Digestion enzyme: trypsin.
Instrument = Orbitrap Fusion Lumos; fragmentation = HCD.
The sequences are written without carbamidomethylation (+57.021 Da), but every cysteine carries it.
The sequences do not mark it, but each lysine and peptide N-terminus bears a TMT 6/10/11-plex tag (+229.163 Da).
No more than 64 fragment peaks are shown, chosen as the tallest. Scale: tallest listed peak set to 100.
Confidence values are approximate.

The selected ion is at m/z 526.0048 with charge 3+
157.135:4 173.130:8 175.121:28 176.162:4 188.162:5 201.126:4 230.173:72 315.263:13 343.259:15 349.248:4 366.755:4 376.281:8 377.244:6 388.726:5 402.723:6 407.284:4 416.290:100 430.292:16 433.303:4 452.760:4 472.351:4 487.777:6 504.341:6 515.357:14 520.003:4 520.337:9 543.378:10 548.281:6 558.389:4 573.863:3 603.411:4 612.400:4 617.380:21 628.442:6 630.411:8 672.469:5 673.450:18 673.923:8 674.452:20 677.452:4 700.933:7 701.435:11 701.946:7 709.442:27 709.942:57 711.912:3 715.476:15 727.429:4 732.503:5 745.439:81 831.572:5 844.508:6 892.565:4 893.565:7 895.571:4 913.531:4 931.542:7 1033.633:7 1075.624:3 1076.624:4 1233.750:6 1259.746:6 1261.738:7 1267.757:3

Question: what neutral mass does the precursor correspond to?
1574.993 Da [(m/z − 1.00728) × 3].

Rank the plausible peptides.
ISLSDVSIKR
Reliability: 0.99

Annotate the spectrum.
173.13	int(SL-CO)
175.12	y1
201.13	int(SL)
230.17	whole tag
315.26	a1
343.26	b1
366.76	y4++
407.28	y5-H2O++
416.29	y5++
430.29	b2
515.36	y2-NH3
520.00	precursor-H2O+++
543.38	b3
558.39	int(SIK)
573.86	y8++
612.40	b4-H2O
617.38	y9++
628.44	y3-NH3
630.41	b4
715.48	y4-NH3
727.43	b5-H2O
732.50	y4
745.44	b5
831.57	y5
844.51	b6
913.53	b7-H2O
931.54	b7
1033.63	y7
1233.75	y9